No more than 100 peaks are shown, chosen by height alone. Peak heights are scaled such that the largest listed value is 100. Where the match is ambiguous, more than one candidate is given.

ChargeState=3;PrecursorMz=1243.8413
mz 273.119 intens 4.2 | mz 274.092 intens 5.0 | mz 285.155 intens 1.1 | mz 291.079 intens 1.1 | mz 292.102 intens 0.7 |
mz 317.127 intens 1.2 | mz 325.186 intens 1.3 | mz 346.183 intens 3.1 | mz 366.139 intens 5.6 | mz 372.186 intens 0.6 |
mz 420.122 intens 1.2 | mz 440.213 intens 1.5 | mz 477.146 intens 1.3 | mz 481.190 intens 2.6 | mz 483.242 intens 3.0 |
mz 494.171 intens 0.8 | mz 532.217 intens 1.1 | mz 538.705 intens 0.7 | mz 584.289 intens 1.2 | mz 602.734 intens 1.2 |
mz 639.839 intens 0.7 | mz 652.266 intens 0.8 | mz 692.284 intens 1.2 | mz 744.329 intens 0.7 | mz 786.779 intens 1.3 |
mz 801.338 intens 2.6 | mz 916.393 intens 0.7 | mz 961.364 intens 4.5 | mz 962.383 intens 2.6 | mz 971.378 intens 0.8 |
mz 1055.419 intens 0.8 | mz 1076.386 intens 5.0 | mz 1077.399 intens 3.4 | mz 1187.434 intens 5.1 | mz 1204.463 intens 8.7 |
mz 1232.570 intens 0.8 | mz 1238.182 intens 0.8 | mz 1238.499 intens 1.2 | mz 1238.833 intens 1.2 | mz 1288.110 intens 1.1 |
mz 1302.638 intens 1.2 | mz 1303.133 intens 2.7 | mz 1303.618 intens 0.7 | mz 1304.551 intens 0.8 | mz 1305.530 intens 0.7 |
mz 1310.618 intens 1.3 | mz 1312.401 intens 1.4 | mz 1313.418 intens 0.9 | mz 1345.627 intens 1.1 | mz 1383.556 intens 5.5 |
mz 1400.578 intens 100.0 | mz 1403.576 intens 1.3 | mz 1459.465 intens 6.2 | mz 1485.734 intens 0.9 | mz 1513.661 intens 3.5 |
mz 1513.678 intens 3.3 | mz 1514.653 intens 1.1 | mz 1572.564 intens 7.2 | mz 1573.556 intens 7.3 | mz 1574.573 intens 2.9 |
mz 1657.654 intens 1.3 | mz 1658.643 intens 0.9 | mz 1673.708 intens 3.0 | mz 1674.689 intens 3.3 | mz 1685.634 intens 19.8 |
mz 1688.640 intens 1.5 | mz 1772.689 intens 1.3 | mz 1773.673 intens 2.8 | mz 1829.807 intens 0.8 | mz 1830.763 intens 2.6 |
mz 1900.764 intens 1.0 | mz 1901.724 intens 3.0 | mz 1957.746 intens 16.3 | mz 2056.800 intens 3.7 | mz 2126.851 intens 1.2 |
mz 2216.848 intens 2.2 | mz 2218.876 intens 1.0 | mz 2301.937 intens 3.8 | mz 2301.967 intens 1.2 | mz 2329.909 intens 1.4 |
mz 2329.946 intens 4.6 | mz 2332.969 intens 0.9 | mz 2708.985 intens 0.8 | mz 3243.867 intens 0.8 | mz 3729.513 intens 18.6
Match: C(pyrocam)FEGC(cam)EC(cam)DDRFLLSQGVC(cam)IPVQDC(cam)GC(cam)THNGR - 75%
Annotation: 346.183 y3 | 483.242 y4 | 584.289 y5 | 744.329 y6 | 801.338 y7 | 961.364 y8 | 481.190 y8++ | 1076.386 y9 | 538.705 y9++ | 1204.463 y10 | 602.734 y10++ | 652.266 y11++ | 1400.578 y12 | 1513.661 y13 | 1673.708 y14 | 1829.807 y16 | 291.079 b2 | 420.122 b3 | 477.146 b4 | 1312.401 b10 | 1459.465 b11 | 1572.564 b12 | 786.779 b12++ | 1685.634 b13 | 1772.689 b14 | 1957.746 b16 | 2056.800 b17 | 2216.848 b18 | 2329.946 b19 | 1187.434 y10-NH3 | 1383.556 y12-NH3 | 692.284 y12-NH3++ | 2301.937 a19 | 1238.182 precursor-NH3+++ | 3729.513 precursor | 273.119 internal SQG | 285.155 internal QGV | 317.127 internal GVC(cam) | 325.186 internal PVQ | 372.186 internal SQGV | 440.213 internal PVQD | 494.171 internal FEGC(cam) | 1514.653 y13 13C | 1573.556 b12 13C

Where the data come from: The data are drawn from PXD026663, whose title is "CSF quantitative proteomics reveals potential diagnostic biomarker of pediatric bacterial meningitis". Species of origin: Homo sapiens. The sample: material: cerebrospinal fluid. The protease here was trypsin. What were the spectra measured on? Q Exactive. Multiply charged fragments may be listed at their singly charged m/z, since the data were charge-deconvoluted.